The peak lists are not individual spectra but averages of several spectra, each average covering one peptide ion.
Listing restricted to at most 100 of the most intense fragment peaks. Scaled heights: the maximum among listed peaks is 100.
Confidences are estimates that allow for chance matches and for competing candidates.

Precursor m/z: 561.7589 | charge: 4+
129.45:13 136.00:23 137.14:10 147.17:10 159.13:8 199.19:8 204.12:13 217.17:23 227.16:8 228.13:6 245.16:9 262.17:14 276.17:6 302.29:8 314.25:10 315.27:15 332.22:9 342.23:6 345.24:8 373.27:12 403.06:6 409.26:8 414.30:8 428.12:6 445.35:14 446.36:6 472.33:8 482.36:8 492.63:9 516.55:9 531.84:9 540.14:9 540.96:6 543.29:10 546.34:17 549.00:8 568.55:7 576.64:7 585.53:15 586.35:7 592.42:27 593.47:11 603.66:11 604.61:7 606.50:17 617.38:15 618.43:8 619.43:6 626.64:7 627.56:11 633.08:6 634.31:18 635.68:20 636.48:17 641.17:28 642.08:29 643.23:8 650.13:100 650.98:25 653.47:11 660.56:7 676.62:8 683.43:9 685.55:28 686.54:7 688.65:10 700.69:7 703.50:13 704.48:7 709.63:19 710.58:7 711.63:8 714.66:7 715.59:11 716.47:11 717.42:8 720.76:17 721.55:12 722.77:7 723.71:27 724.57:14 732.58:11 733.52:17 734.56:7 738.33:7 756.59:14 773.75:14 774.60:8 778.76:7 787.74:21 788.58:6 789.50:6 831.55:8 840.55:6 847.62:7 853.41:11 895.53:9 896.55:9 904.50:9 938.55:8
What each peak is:
y1	147.17
y3	409.26
y4	546.34
y5	683.43
y7	853.41
y10 2+	606.50
y11 2+	642.08
y12 2+	685.55
y13 2+	720.76
y14 2+	756.59
b6	634.31
b2-NH3 or y2-NH3	245.16
y2 or b2	262.17
What it could be: {"FNPFGAVAASADQDGLHHM(ox)DK": "98%"}
Modified residues: oxidation on M19
Chemical formula: C97H142N28O32S
Calculated monoisotopic mass: 2243.0066 Da
Matched intensity: 17%
Cleavages seen: 11 of 20
Residues whose order the peaks leave open: F1-A6, D12-D14, G15-L16, M19-D20

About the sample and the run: Organism: Zea mays. Fragmentation by HCD. MS2 resolution: low (0.5 m/z tolerance).